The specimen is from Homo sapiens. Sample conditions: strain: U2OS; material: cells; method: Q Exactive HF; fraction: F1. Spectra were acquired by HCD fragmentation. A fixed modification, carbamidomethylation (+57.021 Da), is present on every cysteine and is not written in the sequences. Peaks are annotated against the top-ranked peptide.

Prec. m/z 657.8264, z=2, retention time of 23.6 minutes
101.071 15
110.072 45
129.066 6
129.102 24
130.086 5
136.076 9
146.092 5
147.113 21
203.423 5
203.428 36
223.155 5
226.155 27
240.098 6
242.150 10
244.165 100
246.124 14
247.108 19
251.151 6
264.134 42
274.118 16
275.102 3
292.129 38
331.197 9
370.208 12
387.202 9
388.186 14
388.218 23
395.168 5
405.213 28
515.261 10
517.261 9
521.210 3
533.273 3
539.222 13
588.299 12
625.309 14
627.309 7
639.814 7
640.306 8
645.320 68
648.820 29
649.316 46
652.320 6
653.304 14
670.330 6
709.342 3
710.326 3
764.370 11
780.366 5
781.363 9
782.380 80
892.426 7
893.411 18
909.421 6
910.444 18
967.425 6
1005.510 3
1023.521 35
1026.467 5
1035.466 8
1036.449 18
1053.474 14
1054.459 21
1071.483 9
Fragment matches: 101.071 [a1]; 110.072 [immonium H]; 129.066 [internal GA]; 129.102 [y1-18]; 130.086 [y1-17]; 136.076 [immonium Y]; 147.113 [y1]; 226.155 [y2-18]; 242.150 [internal LQ]; 244.165 [y2]; 264.134 [a2]; 274.118 [b2-18]; 275.102 [b2-17]; 292.129 [b2]; 331.197 [y3]; 370.208 [y4-18]; 387.202 [b3-18]; 388.186 [b3-17]; 388.218 [y4]; 395.168 [internal HGAE]; 405.213 [b3]; 515.261 [b4-18]; 517.261 [y5]; 533.273 [b4]; 588.299 [y6]; 627.309 [y7-18]; 645.320 [y7]; 648.820 [precursor-18^2]; 649.316 [precursor-17^2]; 652.320 [b5-18]; 653.304 [b5-17]; 670.330 [b5]; 709.342 [b6-18]; 710.326 [b6-17]; 764.370 [y8-18]; 781.363 [b7-17]; 782.380 [y8]; 892.426 [y9-18]; 893.411 [y9-17]; 909.421 [b8-18]; 910.444 [y9]; 967.425 [b9-17]; 1005.510 [y10-18]; 1023.521 [y10]; 1053.474 [b10-18]; 1054.459 [b10-17]; 1071.483 [b10]
Peptide call: QYLQHGAEGSPK - almost certain
Formula: C57H87N17O19
Calculated monoisotopic mass: 1313.6364 Da
Mass error: +1.4 ppm
Bond coverage: 10 of 11
Source protein: FMR1-interacting protein NUFIP2 (NUFIP2, Q7Z417)
Position in protein: 56-67
Organism: Homo sapiens
Observed mass: 1313.638 Da